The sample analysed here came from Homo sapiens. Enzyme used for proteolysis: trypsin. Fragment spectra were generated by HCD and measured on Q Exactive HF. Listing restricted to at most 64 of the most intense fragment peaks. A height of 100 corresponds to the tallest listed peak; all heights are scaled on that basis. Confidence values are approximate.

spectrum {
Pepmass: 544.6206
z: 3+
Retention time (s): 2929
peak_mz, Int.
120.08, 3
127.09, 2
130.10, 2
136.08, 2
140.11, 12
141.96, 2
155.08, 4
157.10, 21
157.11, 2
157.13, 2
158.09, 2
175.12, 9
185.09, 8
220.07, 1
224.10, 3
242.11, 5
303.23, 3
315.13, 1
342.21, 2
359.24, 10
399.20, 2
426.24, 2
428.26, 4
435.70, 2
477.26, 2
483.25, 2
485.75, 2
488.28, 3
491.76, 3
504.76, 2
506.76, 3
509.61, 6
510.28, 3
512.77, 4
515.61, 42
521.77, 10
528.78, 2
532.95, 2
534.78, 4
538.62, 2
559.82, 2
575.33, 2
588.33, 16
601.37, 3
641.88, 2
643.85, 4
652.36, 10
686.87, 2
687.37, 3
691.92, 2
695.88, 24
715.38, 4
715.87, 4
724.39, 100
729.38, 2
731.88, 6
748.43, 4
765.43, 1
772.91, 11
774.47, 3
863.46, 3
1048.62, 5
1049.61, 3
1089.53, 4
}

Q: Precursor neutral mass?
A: 1630.840 Da, i.e. (m/z − 1.00728) × 3.

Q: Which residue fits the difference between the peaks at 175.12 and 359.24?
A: The spacing of 184.12 matches lysine (K) with propionylation, whose residue mass is 184.12.

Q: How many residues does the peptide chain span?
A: 14 amino acid residues.

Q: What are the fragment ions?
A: {"120.08": "immonium F", "127.09": "internal-PG-CO", "155.08": "internal-PG", "157.10": "a2+", "157.11": "y1-H2O+", "158.09": "y1-NH3+", "175.12": "y1+", "185.09": "b2+", "224.10": "b3-H2O+", "242.11": "b3+", "342.21": "y2-NH3+", "359.24": "y2+", "488.28": "y3+", "510.28": "y7++", "515.61": "y13+++", "538.62": "precursor-H2O+++", "559.82": "y8++", "588.33": "y9++", "601.37": "y4+", "643.85": "y10-NH3++", "652.36": "y10++", "686.87": "y11-H2O++", "687.37": "y11-NH3++", "695.88": "y11++", "715.38": "y12-H2O++", "715.87": "y12-NH3++", "724.39": "y12++", "748.43": "y5+", "772.91": "y13++", "863.46": "y6+"}

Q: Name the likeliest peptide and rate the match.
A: SPGSQGVRDFIEK(+56.03)R (0.90)